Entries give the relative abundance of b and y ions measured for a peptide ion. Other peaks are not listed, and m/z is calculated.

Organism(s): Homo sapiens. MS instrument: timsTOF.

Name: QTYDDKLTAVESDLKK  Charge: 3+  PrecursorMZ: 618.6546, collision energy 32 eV
360.200 43 y6(2+)
388.292 38 y3
409.735 100 y7(2+)
445.253 44 y8(2+)
495.777 96 y9(2+)
503.319 19 y4
590.351 31 y5
616.366 43 y11(2+)
673.880 36 y12(2+)
719.393 58 y6
731.393 28 y13(2+)
751.326 20 b6
790.378 27 b14(2+)
812.925 76 y14(2+)
818.462 93 y7
863.449 53 y15(2+)
864.410 21 b7
889.499 38 y8
990.547 17 y9
1036.495 28 b9
1103.631 37 y10

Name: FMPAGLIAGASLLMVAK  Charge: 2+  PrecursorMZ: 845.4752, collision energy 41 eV
279.116 31 b2
317.218 51 y3
376.169 43 b3
447.206 28 b4
448.259 15 y4
504.228 42 b5
561.343 39 y5
617.312 35 b6
674.427 33 y6
730.396 46 b7
761.459 47 y7
801.433 24 b8
832.496 24 y8
858.454 27 b9
889.518 99 y9
929.491 30 b10
960.555 90 y10
1016.523 17 b11
1073.639 100 y11
1186.723 24 y12
1242.692 18 b13
1243.744 17 y13
1314.781 19 y14
1411.834 25 y15

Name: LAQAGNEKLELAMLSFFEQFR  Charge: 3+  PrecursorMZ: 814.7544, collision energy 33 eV
384.224 40 b4
450.246 35 y3
527.780 65 b10(2+)
537.274 41 y8(2+)
579.289 57 y4
584.322 100 b11(2+)
619.841 45 b12(2+)
684.331 22 b7
685.361 68 b13(2+)
694.855 47 y11(2+)
726.357 16 y5
741.903 34 b14(2+)
785.419 71 b15(2+)
873.425 21 y6
932.487 33 b17(2+)
960.457 17 y7
1001.509 33 y16(2+)
1030.020 31 y17(2+)
1073.542 15 y8
1238.674 13 b12

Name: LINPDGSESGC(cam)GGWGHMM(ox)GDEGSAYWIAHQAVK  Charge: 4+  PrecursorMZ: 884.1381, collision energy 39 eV
341.218 65 b3
445.277 31 y4
553.298 29 b5
558.303 47 y9(2+)
582.336 24 y5
593.822 52 y10(2+)
610.320 22 b6
653.373 94 y6
697.352 44 b7
730.370 100 y13(2+)
766.457 26 y7
812.844 85 b16(2+)
826.394 37 b8
913.426 25 b9
952.536 44 y8
955.432 46 y17(2+)
1023.962 42 y18(2+)
1115.600 46 y9
1186.637 23 y10
1187.500 59 b12
1291.505 50 b25(2+)
1311.060 49 y24(2+)
1354.576 49 y25(2+)
1419.097 32 y26(2+)
1462.613 22 y27(2+)

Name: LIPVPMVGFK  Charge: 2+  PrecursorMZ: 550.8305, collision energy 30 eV
294.181 15 y2
450.271 13 y4
581.312 6 y5
678.364 100 y6
777.433 13 y7
874.486 51 y8

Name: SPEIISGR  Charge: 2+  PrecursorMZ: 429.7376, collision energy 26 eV
232.140 48 y2
314.135 53 b3
319.172 34 y3
427.219 42 b4
432.257 79 y4
540.303 12 b5
545.341 100 y5
674.383 80 y6
771.436 34 y7

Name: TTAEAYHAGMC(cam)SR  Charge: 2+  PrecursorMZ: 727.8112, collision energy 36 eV
274.140 64 b3
403.182 60 b4
474.219 76 b5
553.222 32 y4
610.244 100 y5
637.283 54 b6
681.281 83 y6
774.342 91 b7
818.340 40 y7
902.400 62 b9
981.403 57 y8
1052.440 56 y9
1181.483 33 y10
1252.520 28 y11

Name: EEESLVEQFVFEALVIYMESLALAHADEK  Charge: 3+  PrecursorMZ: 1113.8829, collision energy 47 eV
276.155 41 y2
388.135 62 b3
391.182 100 y3
462.219 58 y4
588.251 27 b5
599.278 68 y5
670.315 50 y6
687.320 21 b6
739.353 95 y13(2+)
783.400 29 y7
854.437 67 y8
944.421 55 b8
1190.558 22 b10
1198.614 58 y21(2+)
1327.165 65 y23(2+)
1376.699 39 y24(2+)
1532.747 36 b27(2+)

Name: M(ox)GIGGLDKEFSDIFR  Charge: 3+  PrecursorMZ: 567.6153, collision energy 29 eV
318.148 35 b3
375.170 47 b4
435.271 23 y3
459.223 46 b9(2+)
521.272 37 y8(2+)
550.298 19 y4
578.785 45 y9(2+)
635.327 22 y10(2+)
637.330 40 y5
660.302 26 b7
692.349 100 y12(2+)
748.891 12 y13(2+)
777.402 46 y14(2+)
784.399 34 y6
913.441 34 y7
1041.536 28 y8
1326.669 18 y11

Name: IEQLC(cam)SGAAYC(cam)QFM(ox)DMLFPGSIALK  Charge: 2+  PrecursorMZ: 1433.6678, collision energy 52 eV
331.234 62 y3
685.424 53 y7
731.339 58 b6
859.398 34 b8
1338.680 66 y12
1381.588 100 b12

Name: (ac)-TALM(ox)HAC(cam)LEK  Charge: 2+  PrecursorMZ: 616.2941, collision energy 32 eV
215.103 25 b2
276.155 26 y2
328.187 100 b3
683.318 17 b6
757.366 44 y6
904.402 58 y7
956.433 16 b8
1017.486 42 y8

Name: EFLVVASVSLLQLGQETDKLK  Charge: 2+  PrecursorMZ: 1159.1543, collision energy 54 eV
390.202 72 b3
489.271 28 b4
503.319 88 y4
588.339 45 b5
659.376 100 b6
861.468 32 y7
918.489 66 y8
932.509 57 b9
1031.573 87 y9
1158.677 45 b11
1159.632 47 y10
1272.716 37 y11
1286.735 93 b12
1385.800 72 y12
1472.832 62 y13
1571.900 37 y14

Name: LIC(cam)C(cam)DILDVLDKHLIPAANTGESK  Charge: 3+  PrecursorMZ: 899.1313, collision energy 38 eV
227.175 46 b2
363.187 27 y3
387.206 49 b3
494.259 74 y10(2+)
521.257 28 y5
547.237 55 b4
635.299 30 y6
662.264 45 b5
683.378 45 y13(2+)
706.337 18 y7
740.891 81 y14(2+)
775.348 73 b6
798.400 68 b13(2+)
846.968 88 y16(2+)
854.942 55 b14(2+)
874.427 78 y9
888.432 19 b7
904.481 56 y17(2+)
911.484 94 b15(2+)
961.023 48 y18(2+)
987.511 19 y10
1003.459 53 b8
1017.565 46 y19(2+)
1075.079 82 y20(2+)
1100.595 24 y11
1102.527 23 b9
1155.094 56 y21(2+)
1231.625 40 b22(2+)
1235.109 100 y22(2+)
1237.654 43 y12
1330.638 42 b11
1365.749 40 y13
1458.733 28 b12
1480.775 14 y14